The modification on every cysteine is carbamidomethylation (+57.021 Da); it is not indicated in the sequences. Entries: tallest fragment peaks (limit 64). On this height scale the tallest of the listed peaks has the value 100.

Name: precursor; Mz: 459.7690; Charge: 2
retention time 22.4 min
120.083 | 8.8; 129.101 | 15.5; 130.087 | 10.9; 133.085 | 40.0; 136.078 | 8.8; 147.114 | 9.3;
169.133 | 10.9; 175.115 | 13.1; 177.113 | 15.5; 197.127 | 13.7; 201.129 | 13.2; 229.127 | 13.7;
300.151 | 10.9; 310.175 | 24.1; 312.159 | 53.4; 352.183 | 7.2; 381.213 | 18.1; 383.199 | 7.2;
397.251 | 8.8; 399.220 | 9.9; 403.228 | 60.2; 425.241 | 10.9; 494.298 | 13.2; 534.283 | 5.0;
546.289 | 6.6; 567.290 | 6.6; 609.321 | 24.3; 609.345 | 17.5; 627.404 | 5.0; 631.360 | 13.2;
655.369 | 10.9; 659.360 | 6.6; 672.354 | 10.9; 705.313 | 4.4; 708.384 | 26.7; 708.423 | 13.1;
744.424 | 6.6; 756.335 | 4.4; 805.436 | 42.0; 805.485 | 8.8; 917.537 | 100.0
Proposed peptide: LPVEVAYK
ID confidence: probable
Mods: none; Formula: C44H71N9O12; Error: +1.3 ppm; Bonds covered: 6 of 7; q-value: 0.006; From protein: Plectin (Plec, Q9QXS1); Order not fixed by the main ion series: E4-V5
Assigned peaks: 129.101 -> y1-H2O, 130.087 -> y1-NH3, 136.078 -> imm. Y, 147.114 -> y1, 310.175 -> y2, 381.213 -> y3, 399.220 -> internal VEVA, 403.228 -> y7(2+), 425.241 -> internal PVEV, 609.321 -> y5, 708.384 -> y6, 805.436 -> y7

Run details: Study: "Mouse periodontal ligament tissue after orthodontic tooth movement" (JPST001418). Species sampled: Mus musculus. PFA-fixed, EDTA-decalcified cryosections, laser microdissection; SDS extraction, in-gel trypsin digestion; nanoLC C18 40-min gradient on TripleTOF 5600+, data-dependent acquisition, triplicate injections; Mascot search, spectral counting. Sample details: strain: C57BL/6J; material: periodontal ligament, distal side (tension); treatment: none (contralateral control molar); time: 14 days. Protease used: trypsin. MS instrument: TripleTOF 5600.